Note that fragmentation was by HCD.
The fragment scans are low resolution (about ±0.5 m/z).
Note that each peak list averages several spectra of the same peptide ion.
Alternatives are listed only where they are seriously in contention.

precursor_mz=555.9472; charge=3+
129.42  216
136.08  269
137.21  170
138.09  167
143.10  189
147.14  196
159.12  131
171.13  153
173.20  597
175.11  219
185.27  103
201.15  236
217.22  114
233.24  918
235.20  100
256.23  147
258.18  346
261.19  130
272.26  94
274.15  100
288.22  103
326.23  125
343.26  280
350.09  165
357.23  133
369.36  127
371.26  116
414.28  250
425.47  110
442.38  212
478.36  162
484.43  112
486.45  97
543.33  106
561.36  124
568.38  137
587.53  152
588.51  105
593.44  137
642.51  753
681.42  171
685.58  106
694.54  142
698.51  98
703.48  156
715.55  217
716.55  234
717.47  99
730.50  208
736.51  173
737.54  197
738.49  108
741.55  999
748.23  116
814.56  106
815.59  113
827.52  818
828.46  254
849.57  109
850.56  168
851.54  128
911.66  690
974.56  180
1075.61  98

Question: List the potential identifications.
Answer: FIGTDGTFPHDFALK (0.99)

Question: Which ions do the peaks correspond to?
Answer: y_1 at 147.14, a_2 at 233.24, b_2 at 261.19, y_7^2 at 414.28, y_4 at 478.36, y_5 at 593.44, y_13^2 at 703.48, y_6 at 730.50, y_7 at 827.52, y_7 13C at 828.46, y_8 at 974.56, y_9 at 1075.61

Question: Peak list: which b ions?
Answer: b2.